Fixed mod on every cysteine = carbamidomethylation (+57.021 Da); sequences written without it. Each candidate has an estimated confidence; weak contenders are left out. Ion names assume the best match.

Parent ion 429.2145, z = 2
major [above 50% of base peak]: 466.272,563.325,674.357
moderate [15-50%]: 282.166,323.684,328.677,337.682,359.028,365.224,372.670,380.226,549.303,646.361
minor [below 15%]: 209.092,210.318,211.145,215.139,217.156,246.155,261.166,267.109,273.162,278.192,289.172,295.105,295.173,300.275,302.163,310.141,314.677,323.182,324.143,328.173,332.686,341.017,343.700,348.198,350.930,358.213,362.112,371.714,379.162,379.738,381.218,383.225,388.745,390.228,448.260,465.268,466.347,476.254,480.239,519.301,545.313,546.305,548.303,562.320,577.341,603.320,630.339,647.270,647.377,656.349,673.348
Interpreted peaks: 278.19: y_2 +PR[Label:13C(6)]; 365.22: y_3 +S; 466.27: y_4 +T; 563.33: y_5 +P; 282.17: y_5 2+; 372.67: y_6 2+ +T[Phospho]; 295.11: b_2 +LT[Phospho]; 261.17: y_2-NH3; 348.20: y_3-NH3; 448.26: y_4-H2O; 545.31: y_5-H2O; 273.16: y_5-H2O 2+; 646.36: y_6-H3PO4; 323.68: y_6-H3PO4 2+; 267.11: a_2; 380.23: prec-H3PO4 2+
Leading candidate: LT[Phospho]PTSPR[Label:13C(6)]
Match probability: 0.99
Alternatives: none close
Elemental formula: C27[13C]6H59N10O14P | Theoretical neutral mass: 856.4151 Da | Error: -0.8 ppm | Bond coverage: 5 of 6 | Precursor neutral mass: 856.414 Da | Residues whose order the peaks leave open: P6-R7

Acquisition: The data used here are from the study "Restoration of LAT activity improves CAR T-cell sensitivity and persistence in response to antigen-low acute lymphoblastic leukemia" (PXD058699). The biological source of the sample is Homo sapiens. The sample: strain: Jurkat (CD22BBz CAR clone) co-incubated with NALM6; material: cells; time: 15 min co-incubation; extract: phosphopeptides (TiO2 and Fe-NTA enrichment); fraction: high pH fraction 5. Digestion was done with trypsin. Instrument: Q Exactive HF-X; fragmentation: HCD.